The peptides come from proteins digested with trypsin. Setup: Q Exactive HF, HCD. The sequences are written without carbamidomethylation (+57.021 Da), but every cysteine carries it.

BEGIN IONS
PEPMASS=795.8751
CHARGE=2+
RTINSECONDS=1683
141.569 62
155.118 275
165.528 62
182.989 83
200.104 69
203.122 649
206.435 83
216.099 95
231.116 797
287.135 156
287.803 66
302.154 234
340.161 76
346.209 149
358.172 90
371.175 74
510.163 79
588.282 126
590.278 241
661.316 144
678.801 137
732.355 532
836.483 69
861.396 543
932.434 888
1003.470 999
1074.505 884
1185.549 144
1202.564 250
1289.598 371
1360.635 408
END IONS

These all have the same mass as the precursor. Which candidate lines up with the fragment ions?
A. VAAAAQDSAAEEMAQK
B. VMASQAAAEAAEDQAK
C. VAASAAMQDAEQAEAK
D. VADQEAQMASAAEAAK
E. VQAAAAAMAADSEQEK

B (VMASQAAAEAAEDQAK).

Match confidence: near certain, 99%
Fragment ions:
  1003.47 y10
  932.43 y9
  1074.51 y11
  231.12 b2
  203.12 a2
  861.40 y8
  732.36 y7
  1360.64 y14
  1289.60 y13
  1202.56 y12
  590.28 y5
  302.15 b3
  287.14 internal ASQ
  346.21 y3
  1185.55 y12-NH3
  661.32 y6
  588.28 b6
  216.10 internal SQ
  358.17 internal ASQA
  371.18 b4-H2O
  200.10 internal QA